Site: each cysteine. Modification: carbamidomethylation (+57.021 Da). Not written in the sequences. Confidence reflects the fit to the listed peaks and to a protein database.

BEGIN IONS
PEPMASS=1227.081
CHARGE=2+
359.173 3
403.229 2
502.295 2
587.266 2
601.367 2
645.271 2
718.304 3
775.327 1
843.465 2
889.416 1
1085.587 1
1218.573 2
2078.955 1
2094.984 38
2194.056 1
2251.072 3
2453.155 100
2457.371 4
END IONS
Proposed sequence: AMGVPMMGLDYSDEINQVVEVR (high)
PTMs: none
Monoisotopic mass: 2452.1437 Da
Explained intensity: 96%
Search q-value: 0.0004
Protein: Pregnancy zone protein (Pzp, Q61838)
Location: 719-740
Precursor neutral mass: 2452.147 Da
Assignments: p = 2453.155, y18 = 2094.984, y20 = 2251.072, b4 = 359.173, b7 = 718.304, p-NH3 2+ = 1218.573, y3 = 403.229, y4 = 502.295, int(PMMGLD) = 645.271, b6 = 587.266, y7 = 843.465, y5 = 601.367, y9 = 1085.587, b8 = 775.327, y19 = 2194.056

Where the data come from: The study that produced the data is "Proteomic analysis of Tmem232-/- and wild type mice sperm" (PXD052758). This sample is of Mus musculus origin. Conditions of this sample: material: sperm from caudal epididymis; time: 8 weeks old; multiplexed genotypes: Tmem232 knockout and wild type. Proteolysis: trypsin. Data were collected on timsTOF Pro. The peak lists were processed by MaxQuant, which moves fragments of known charge to their 1+ m/z.